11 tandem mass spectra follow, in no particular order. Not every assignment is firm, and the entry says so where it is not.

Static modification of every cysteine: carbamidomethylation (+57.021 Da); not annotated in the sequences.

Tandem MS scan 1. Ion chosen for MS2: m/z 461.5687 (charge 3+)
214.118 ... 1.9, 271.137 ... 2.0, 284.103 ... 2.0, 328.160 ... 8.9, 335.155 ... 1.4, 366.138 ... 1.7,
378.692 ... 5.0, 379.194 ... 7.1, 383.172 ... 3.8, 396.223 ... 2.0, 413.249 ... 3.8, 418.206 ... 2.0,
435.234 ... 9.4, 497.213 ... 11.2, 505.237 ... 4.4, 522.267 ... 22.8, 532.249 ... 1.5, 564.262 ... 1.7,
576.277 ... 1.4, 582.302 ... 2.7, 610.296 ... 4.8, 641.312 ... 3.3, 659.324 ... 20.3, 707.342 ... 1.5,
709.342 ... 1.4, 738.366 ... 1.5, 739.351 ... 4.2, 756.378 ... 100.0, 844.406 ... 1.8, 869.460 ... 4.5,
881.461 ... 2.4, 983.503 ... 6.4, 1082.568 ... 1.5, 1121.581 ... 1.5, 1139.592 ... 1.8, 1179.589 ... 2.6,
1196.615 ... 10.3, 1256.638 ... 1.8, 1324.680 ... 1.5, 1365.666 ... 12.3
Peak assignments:
- 214.12: internal VN
- 271.14: internal GVN
- 328.16: internal GGVN
- 378.69: y6^2
- 418.21: y3-NH3
- 435.23: y3
- 497.21: b5-NH3
- 505.24: y4-NH3
- 522.27: y4
- 610.30: b6-NH3
- 641.31: y5-H2O
- 659.32: y5
- 707.34: b7-NH3
- 738.37: y6-H2O
- 739.35: y6-NH3
- 756.38: y6
- 844.41: b8-NH3
- 869.46: y7
- 983.50: y8
- 1082.57: y9
- 1121.58: y10-H2O
- 1139.59: y10
- 1179.59: y11-NH3
- 1196.62: y11
Leading candidate: WGGVNIPHSPYR
Confidence: near certain
Could also be: none
Neutral mass: 1381.684 Da

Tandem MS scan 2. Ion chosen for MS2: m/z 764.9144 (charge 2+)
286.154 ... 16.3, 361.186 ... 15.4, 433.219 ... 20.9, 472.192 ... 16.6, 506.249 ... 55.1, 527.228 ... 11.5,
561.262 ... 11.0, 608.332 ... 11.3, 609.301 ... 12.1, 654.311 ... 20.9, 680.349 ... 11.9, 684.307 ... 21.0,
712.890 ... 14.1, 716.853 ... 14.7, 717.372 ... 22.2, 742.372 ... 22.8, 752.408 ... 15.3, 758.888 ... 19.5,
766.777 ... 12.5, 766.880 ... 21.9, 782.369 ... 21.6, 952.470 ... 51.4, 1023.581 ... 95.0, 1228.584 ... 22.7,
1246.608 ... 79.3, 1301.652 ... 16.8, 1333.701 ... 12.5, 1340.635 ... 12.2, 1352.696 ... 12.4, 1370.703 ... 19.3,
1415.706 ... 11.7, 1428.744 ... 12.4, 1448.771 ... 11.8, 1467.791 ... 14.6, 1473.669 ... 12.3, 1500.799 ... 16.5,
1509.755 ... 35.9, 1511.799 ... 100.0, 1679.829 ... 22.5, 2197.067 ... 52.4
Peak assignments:
- 286.15: y2-H2O
- 361.19: y3
- 506.25: b3
- 1023.58: y9
Leading candidate: WYRPPELLLGER
Confidence: long shot
Could also be: none
Neutral mass: 1527.814 Da

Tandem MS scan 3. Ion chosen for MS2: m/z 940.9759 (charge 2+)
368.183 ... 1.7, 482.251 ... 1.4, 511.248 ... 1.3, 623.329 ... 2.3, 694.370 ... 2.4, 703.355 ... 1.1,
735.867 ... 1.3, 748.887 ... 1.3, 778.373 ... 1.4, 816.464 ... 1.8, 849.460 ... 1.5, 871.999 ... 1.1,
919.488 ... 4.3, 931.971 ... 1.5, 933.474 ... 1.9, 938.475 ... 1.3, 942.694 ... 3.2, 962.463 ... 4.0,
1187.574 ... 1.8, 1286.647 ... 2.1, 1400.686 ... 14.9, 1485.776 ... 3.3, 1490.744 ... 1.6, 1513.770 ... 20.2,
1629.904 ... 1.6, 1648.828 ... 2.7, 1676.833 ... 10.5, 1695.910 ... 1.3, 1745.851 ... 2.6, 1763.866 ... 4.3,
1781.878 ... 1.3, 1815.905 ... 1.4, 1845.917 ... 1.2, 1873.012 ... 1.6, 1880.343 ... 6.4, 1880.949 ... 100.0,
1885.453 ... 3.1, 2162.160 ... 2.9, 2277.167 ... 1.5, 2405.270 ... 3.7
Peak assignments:
- 368.18: y3
- 623.33: b5
- 694.37: b6
- 919.49: y8
- 931.97: parent-H2O^2
- 962.46: b8
- 1187.57: b10
- 1286.65: b11
- 1400.69: b12
- 1485.78: a13
- 1490.74: y13-H2O
- 1513.77: b13
- 1648.83: a14
- 1676.83: b14
- 1745.85: b15-H2O
- 1763.87: b15
- 1880.95: parent
Leading candidate: WSVHIAMHPQVNIYSV
Confidence: near certain
Could also be: none
Neutral mass: 1879.937 Da

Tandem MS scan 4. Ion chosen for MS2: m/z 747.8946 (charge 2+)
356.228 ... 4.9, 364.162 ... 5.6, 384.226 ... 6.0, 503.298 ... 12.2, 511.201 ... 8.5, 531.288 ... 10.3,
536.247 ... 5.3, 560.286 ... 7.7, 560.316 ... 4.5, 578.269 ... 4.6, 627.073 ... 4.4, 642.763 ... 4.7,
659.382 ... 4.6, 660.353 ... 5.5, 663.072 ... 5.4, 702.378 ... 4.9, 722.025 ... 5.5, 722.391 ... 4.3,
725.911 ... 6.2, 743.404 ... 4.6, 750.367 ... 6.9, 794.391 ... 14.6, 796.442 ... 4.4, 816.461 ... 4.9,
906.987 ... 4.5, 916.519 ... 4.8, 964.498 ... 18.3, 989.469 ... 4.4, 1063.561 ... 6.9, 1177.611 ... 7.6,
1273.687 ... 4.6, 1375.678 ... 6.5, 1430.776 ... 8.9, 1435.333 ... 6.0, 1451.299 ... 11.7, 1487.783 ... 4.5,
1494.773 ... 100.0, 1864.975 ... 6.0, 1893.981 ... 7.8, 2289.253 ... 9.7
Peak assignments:
- 364.16: y3
- 503.30: a6
- 511.20: y4
- 531.29: b6
- 560.29: y5-CH4SO
- 794.39: y7
- 964.50: y9
- 1063.56: y10
- 1177.61: y12
- 1273.69: y13-NH3
- 1494.77: parent
Leading candidate: FGLGGVGLAVIM(+15.99)GCK
Confidence: very likely
Could also be: none
Neutral mass: 1493.775 Da

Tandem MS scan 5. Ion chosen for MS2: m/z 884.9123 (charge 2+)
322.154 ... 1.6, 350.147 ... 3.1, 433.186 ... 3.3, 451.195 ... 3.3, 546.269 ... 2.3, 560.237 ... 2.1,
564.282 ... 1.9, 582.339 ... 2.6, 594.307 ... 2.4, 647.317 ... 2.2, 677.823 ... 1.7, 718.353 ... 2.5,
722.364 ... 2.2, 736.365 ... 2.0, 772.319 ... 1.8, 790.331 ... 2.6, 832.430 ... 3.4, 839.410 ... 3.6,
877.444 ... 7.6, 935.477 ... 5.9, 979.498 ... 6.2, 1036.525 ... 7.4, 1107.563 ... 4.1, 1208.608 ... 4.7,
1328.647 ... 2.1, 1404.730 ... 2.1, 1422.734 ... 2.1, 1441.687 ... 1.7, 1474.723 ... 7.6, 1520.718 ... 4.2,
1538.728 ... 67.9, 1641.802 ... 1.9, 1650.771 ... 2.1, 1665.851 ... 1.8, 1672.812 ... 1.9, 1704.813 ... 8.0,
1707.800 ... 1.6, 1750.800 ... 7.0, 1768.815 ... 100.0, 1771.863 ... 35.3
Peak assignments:
- 560.24: internal PSM(+15.99)EV
- 582.34: y5
- 677.82: y11^2
- 772.32: b7-H2O
- 790.33: b7
- 832.43: y7
- 979.50: y8
- 1441.69: y12
- 1474.72: y13-CH4SO
- 1520.72: y13-H2O
- 1538.73: y13
- 1650.77: y14-NH3
- 1768.82: parent
Leading candidate: TEPSM(+15.99)EVFSYHQGLK
Confidence: very likely
Could also be: none
Neutral mass: 1767.810 Da

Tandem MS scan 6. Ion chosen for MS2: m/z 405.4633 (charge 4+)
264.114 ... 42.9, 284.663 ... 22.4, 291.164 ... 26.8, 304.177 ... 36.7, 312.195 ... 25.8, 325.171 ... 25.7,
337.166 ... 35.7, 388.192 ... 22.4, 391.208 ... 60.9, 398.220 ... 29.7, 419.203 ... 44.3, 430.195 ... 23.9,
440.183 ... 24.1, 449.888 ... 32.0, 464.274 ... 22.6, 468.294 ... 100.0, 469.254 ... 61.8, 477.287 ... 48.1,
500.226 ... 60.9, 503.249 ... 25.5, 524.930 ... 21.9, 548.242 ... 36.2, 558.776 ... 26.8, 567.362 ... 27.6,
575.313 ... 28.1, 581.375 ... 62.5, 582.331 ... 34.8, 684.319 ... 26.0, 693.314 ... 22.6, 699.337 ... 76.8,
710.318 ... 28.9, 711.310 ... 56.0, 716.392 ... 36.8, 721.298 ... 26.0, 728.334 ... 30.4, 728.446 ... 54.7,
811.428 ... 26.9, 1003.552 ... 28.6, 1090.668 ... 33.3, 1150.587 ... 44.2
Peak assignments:
- 398.22: internal FLH
- 440.18: internal EYF
- 468.29: y4
- 469.25: internal FLHA
- 500.23: b4
- 581.38: y5
- 711.31: b6-NH3
- 728.33: b6
- 728.45: y6
Leading candidate: YQHAVEYFLHAIK
Confidence: very likely
Could also be: none
Neutral mass: 1617.824 Da

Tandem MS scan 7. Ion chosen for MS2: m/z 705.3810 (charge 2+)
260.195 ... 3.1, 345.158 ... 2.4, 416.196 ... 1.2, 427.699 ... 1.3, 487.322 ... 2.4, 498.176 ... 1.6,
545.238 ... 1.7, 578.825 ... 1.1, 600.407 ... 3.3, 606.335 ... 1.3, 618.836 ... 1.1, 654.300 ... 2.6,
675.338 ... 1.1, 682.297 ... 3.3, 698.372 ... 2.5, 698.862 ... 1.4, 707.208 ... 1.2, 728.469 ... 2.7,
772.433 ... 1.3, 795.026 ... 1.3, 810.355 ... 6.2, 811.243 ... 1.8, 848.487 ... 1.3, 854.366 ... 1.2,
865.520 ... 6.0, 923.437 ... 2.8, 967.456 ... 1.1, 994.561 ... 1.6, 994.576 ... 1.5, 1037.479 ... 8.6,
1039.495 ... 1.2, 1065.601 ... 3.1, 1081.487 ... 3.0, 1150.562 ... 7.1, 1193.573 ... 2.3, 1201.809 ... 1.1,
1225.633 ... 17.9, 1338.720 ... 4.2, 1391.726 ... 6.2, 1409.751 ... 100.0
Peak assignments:
- 260.20: y2
- 345.16: b3
- 416.20: b4
- 487.32: y4
- 498.18: internal CAEH
- 545.24: b5
- 600.41: y5
- 654.30: a6
- 682.30: b6
- 728.47: y6
- 810.36: b7
- 848.49: y7-NH3
- 865.52: y7
- 923.44: b8
- 994.56: y8
- 1037.48: b9
- 1065.60: y9
- 1150.56: b10
- 1225.63: y10
- 1338.72: y11
- 1409.75: parent
Leading candidate: ALCAEHQINLIK
Confidence: near certain
Could also be: none
Neutral mass: 1408.747 Da

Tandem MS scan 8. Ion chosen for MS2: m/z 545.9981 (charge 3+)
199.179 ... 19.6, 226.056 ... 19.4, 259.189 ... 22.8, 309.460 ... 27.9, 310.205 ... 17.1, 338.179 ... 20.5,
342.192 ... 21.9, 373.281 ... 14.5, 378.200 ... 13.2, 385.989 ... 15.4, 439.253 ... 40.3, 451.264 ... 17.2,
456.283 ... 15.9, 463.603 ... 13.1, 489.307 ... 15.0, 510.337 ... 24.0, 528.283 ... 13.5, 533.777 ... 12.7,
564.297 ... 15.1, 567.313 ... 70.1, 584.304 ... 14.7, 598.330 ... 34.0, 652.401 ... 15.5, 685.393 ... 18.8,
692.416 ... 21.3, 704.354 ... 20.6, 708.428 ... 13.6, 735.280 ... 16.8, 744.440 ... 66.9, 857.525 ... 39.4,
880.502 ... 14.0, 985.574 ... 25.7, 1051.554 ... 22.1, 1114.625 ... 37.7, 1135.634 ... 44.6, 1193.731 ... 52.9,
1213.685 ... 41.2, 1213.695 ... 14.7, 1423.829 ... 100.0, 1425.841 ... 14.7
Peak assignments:
- 338.18: internal SHL
- 373.28: y3
- 439.25: internal PLVE
- 451.26: internal SHLL
- 510.34: y4
- 567.31: internal PLVEQ
- 744.44: y6
- 857.53: y7
- 985.57: y8
- 1114.63: y9
- 1213.70: y10
- 1423.83: y12
Leading candidate: LVPLVEQLFSHLLK
Confidence: near certain
Could also be: none
Neutral mass: 1634.972 Da

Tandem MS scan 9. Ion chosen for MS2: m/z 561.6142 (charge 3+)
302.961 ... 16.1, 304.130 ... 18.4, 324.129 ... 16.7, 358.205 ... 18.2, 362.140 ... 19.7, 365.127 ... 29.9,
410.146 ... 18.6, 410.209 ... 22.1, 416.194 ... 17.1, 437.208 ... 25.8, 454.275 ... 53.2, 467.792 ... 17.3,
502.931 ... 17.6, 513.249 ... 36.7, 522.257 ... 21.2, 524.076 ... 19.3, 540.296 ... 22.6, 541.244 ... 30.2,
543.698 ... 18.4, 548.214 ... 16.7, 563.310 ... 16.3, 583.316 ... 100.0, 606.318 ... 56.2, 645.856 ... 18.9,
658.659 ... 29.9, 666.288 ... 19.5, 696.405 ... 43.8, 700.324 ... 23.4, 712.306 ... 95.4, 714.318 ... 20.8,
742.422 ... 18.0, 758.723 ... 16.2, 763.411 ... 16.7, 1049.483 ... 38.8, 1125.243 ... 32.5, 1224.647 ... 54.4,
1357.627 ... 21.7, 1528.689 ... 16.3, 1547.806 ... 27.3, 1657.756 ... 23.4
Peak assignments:
- 304.13: internal T(-18.01)YG
- 324.13: internal EGH
- 454.28: y4
- 513.25: a4
- 541.24: b4
- 583.32: y5
- 696.41: y6
- 712.31: b6
Leading candidate: FFT(-18.01)YGNFQLEGHLK
Confidence: long shot
Could also be: none
Neutral mass: 1681.821 Da

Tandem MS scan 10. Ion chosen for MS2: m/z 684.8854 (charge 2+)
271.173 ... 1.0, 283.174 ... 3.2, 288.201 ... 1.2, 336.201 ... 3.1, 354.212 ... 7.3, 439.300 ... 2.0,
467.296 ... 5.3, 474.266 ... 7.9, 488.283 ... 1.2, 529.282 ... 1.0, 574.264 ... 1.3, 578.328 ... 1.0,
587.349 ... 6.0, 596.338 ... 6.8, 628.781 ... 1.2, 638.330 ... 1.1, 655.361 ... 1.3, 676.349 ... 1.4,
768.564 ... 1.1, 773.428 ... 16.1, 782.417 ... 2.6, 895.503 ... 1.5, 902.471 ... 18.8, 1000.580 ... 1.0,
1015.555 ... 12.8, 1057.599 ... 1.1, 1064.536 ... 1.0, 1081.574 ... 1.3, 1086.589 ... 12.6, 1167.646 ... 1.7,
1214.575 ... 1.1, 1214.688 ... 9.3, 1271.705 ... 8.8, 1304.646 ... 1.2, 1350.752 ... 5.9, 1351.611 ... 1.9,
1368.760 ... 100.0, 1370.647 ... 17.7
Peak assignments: nothing assigned
Leading candidate: none found
Neutral mass: 1367.756 Da

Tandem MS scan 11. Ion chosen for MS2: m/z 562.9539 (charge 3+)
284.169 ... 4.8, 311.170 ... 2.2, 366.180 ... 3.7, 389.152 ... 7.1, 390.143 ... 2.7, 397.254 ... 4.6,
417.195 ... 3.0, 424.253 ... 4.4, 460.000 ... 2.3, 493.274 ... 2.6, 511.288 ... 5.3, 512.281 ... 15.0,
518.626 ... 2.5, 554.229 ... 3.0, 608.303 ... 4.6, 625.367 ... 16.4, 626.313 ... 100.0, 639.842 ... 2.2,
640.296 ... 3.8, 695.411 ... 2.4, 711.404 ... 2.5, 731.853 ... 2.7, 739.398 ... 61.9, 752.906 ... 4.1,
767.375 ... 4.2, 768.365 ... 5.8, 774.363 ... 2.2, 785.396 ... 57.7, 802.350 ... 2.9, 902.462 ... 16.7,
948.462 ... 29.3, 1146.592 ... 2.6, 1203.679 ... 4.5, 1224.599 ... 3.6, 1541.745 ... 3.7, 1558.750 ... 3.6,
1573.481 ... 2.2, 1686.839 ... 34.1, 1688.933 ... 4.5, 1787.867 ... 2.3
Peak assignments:
- 284.17: y2
- 311.17: b3
- 366.18: internal DLH
- 397.25: y3
- 424.25: b4
- 493.27: b5-H2O
- 511.29: b5
- 512.28: y4
- 608.30: b6-H2O
- 625.37: y5
- 626.31: b6
- 711.40: a7
- 739.40: b7
- 768.37: y6-NH3
- 785.40: y6
- 902.46: b8
- 948.46: y7
- 1686.84: parent
Leading candidate: QVT(-18.01)LSDLYCLDLHK
Confidence: toss-up
Could also be: QVTLS(-18.01)DLYCLDLHK, long shot; QVTLSD(-18.01)LYCLDLHK, long shot
The doubt is over which residue is modified.
Neutral mass: 1685.840 Da

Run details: This sample is of Mus musculus origin. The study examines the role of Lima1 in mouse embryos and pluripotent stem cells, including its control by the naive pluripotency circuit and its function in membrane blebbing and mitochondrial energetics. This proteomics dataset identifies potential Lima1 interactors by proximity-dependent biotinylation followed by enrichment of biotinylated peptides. Digestion protease: trypsin. Spectrometer: timsTOF Pro. The peak lists were processed by MaxQuant, which moves fragments of known charge to their 1+ m/z.